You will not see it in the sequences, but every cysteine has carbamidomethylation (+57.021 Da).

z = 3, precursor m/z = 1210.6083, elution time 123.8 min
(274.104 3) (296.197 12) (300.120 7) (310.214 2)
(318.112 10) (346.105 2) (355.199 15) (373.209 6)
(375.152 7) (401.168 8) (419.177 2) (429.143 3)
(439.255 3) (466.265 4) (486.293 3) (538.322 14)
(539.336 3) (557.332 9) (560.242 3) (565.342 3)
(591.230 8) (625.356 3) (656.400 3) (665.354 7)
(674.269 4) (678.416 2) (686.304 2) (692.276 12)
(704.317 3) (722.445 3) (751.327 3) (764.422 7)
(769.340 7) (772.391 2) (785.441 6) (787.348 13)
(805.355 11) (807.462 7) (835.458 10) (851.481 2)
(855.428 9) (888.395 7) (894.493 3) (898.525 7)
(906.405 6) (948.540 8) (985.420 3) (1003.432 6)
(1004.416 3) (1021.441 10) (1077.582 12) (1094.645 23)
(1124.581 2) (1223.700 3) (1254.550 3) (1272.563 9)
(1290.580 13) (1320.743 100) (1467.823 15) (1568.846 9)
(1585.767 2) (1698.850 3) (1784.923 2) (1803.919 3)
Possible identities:
1. DTTTGDTLTDPTAPVVLESM[+15.9949]TFPEPVIEVAIEPK	secure
Mods: oxidation on M20
Monoisotopic mass: 3628.7957 Da
Error: +2.0 ppm
Share of listed intensity explained: 76%
Cleavages seen: 20 of 33
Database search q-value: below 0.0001
Precursor neutral mass: 3628.803 Da
Stretches of unproven order: D1-T4, G5-D6, P11-A13, P14-V16, E18-M20, P25-V26, E32-K34
Peak annotations: [(373.209, "y3 +EPK"), (486.293, "y4 +I"), (557.332, "y5 +A"), (656.400, "y6 +V"), (785.441, "y7 +E"), (898.525, "y8 +I"), (1094.645, "y10 +PV"), (1223.700, "y11 +E"), (1320.743, "y12 +P"), (1467.823, "y13 +F"), (1568.846, "y14 +T"), (419.177, "b4"), (591.230, "b6 +GD"), (692.276, "b7 +T"), (805.355, "b8 +L"), (906.405, "b9 +T"), (1021.441, "b10 +D"), (1290.580, "b13 +PTA"), (1585.767, "b16 +PVV"), (1698.850, "b17 +L"), (355.199, "y3-H2O"), (1784.923, "y16-H2O"), (300.120, "b3-H2O"), (401.168, "b4-H2O"), (674.269, "b7-H2O"), (787.348, "b8-H2O"), (888.395, "b9-H2O"), (1003.432, "b10-H2O"), (1272.563, "b13-H2O"), (274.104, "internal TGD"), (296.197, "internal PVV"), (310.214, "internal PVI"), (375.152, "internal TTGD"), (439.255, "internal EPVI"), (466.265, "internal PTAPV"), (538.322, "internal PVVLE"), (625.356, "internal PVVLES"), (665.354, "internal PEPVIE")]

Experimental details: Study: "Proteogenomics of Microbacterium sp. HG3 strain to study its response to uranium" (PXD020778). Sample: Microbacterium sp. Protein cleavage by trypsin. Recorded on Q Exactive HF.